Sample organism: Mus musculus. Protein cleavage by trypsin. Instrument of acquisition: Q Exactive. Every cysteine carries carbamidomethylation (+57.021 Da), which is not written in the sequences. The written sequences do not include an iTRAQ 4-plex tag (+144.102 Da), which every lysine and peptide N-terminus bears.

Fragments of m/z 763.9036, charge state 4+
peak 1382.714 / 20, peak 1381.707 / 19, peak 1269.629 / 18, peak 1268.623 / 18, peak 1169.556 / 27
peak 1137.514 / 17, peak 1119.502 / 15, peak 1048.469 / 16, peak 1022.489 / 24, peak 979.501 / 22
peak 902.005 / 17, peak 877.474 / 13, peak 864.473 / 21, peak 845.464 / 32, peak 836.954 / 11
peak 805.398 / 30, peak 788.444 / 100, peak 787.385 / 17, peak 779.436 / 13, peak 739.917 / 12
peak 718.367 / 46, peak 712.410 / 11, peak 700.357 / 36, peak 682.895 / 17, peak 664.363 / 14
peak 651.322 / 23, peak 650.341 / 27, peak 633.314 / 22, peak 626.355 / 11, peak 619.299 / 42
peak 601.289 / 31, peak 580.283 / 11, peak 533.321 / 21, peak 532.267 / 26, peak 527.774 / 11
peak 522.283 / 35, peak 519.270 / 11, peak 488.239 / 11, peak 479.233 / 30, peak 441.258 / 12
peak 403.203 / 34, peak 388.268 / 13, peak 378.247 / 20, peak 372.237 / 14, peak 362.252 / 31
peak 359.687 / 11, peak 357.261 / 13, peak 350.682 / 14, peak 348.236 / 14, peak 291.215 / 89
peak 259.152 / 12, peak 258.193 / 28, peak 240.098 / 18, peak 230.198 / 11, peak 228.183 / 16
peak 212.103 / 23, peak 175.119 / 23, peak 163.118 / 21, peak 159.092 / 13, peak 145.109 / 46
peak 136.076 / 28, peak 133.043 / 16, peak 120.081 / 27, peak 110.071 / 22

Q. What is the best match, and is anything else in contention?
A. NLCSVSCTALLNPNLKDTIQCAK
Posterior probability: 99%
Runners-up: none in contention

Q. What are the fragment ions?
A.
ion	m/z
y1	291.215
y2	362.252
y3	522.283
y4	650.341
y6	864.473
y7	979.501
y8++	626.355
y9++	682.895
y10++	739.917
y11++	788.444
y12++	845.464
y13++	902.005
b1	259.152
b2	372.237
b3	532.267
b4	619.299
b5	718.367
b6	805.398
b9	1137.514
b22++	1381.707
y4-NH3	633.314
y11-H2O++	779.436
y12-NH3++	836.954
b4-H2O	601.289
b5-H2O	700.357
b6-H2O	787.385
b8-H2O	1048.469
b9-H2O	1119.502
internal NP	212.103
internal PNLKD	712.410
C(cam) immonium	133.043
whole tag	145.109

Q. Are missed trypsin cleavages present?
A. Cleavage did not occur after K16; the total is 1.

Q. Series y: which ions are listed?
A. y1, y2, y3, y4, y6, y7, y8, y9, y10, y11, y12 and y13.

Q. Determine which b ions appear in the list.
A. b1, b2, b3, b4, b5, b6, b9 and b22.

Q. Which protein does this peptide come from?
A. Lysozyme-like protein 4 (Lyzl4, Q9D925), residues 89 to 111.